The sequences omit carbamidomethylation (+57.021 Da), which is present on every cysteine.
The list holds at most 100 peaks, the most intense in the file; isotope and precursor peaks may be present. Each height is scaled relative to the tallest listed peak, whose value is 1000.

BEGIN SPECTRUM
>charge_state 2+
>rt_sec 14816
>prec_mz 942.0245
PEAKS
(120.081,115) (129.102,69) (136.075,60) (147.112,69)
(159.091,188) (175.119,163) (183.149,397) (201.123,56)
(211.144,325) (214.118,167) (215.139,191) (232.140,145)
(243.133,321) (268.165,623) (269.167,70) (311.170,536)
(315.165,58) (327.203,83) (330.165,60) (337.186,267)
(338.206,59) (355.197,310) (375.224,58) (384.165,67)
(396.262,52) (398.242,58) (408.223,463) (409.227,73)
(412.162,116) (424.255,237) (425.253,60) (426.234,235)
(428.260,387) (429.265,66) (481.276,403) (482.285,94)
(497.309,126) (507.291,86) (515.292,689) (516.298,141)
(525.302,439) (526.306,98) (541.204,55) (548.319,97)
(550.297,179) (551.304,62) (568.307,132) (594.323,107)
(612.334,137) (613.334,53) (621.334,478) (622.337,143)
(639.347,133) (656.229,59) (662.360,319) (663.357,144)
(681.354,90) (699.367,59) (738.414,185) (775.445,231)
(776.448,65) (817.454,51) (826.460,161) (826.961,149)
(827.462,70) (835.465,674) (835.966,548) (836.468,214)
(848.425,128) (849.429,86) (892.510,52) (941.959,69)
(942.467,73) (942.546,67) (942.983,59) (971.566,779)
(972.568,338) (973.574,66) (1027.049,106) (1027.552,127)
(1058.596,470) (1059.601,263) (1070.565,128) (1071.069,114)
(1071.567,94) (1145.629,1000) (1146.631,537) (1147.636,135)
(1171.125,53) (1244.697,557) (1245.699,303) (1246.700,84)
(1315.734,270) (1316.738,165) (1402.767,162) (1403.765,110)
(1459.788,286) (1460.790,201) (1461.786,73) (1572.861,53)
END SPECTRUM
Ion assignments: y1 +R at 175.12, y2 +G at 232.14, y4 +PV at 428.26, y5 +S at 515.29, y6 +F at 662.36, y7 +L at 775.45, y9 +PV at 971.57, y10 +S at 1058.60, y11 +S at 1145.63, y12 +V at 1244.70, y13 +A at 1315.73, y14 +S at 1402.77, y15 +G at 1459.79, y16 +L at 1572.86, y17++ +P at 835.47, b2 +(carb)-GL at 214.12, b3 +P at 311.17, b4 +L at 424.26, b5 +G at 481.28, b6 +S at 568.31, b7 +A at 639.35, b8 +V at 738.41, y17-H2O++ at 826.46, b6-H2O at 550.30, b7-H2O at 621.33, a4 at 396.26, int. LP-CO at 183.15, int. LP at 211.14, int. PLG at 268.17, int. GSAV at 315.17, int. PLGS at 355.20, int. PLGSA at 426.23, int. PLGSAV at 525.30, immonium F at 120.08, int. PLG isotope at 269.17, y4 isotope at 429.27, y5 isotope at 516.30, int. PLGSAV isotope at 526.31, b6-H2O isotope at 551.30, b7-H2O isotope at 622.34, y7 isotope at 776.45, y17-H2O++ isotope at 826.96, y17-H2O++ 2nd isotope at 827.46, y17++ isotope at 835.97, y17++ 2nd isotope at 836.47, y9 isotope at 972.57, y9 2nd isotope at 973.57, y10 isotope at 1059.60, y11 isotope at 1146.63, y11 2nd isotope at 1147.64, y12 isotope at 1245.70, y12 2nd isotope at 1246.70, y13 isotope at 1316.74, y14 isotope at 1403.77, y15 isotope at 1460.79, y15 2nd isotope at 1461.79
Ranking:
#1 (carb)-GLPLGSAVSSPVLFSPVGR: very strong
Error: +1.7 ppm | Taxon: Homo sapiens | Precursor neutral mass: 1882.034 Da | Residues whose order the peaks leave open: G1-L2, P11-V12, P16-V17

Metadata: Sample source (organism): Homo sapiens. For digestion, trypsin was used. Fragmented using HCD.